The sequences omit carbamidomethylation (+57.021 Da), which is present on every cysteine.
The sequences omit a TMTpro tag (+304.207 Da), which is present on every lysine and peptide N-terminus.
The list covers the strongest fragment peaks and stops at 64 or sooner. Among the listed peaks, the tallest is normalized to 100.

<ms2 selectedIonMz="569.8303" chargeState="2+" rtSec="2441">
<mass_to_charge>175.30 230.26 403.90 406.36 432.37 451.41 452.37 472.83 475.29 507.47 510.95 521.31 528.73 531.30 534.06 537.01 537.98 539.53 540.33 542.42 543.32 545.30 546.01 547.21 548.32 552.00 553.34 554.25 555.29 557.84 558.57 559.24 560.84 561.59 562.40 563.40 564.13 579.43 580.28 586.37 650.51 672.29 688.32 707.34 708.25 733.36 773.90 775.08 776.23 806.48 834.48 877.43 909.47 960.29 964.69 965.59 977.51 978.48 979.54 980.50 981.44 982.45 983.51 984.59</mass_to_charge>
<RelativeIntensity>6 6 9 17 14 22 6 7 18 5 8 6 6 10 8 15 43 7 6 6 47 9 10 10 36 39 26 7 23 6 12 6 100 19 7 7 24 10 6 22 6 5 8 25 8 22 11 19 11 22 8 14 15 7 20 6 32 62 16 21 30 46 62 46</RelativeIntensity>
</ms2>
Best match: TFPGVASR, 99%
Elemental formula: C45[13C]7H84N12[15N]2O14; Calculated monoisotopic mass: 1137.6467 Da; Precursor error: -0.6 ppm; Matched intensity: 27%; Backbone bonds with an ion: 7 of 7; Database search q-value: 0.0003; Organism: Homo sapiens
Interpreted peaks: 175.30 = y1, 406.36 = b1, 432.37 = y4, 553.34 = b2, 554.25 = b2 13C, 560.84 = prec-H2O(2+), 586.37 = y6, 650.51 = b3, 707.34 = b4, 708.25 = b4 13C, 733.36 = y7, 806.48 = b5, 877.43 = b6, 964.69 = b7, 965.59 = b7 13C

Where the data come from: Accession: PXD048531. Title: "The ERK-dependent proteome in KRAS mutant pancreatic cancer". organism=Homo sapiens. Experimental condition: material: cultured cells; health: pancreatic ductal adenocarcinoma (KRAS mutant); extract: total peptides (global proteome); multiplexed conditions: SCH772984 1 uM vs vehicle (DMSO), 1 h and 24 h; fraction: 8. Proteolysis was carried out with trypsin. Fragment spectra were generated by CID and measured on Orbitrap Fusion Lumos. Fragment m/z values are accurate only to about 0.5.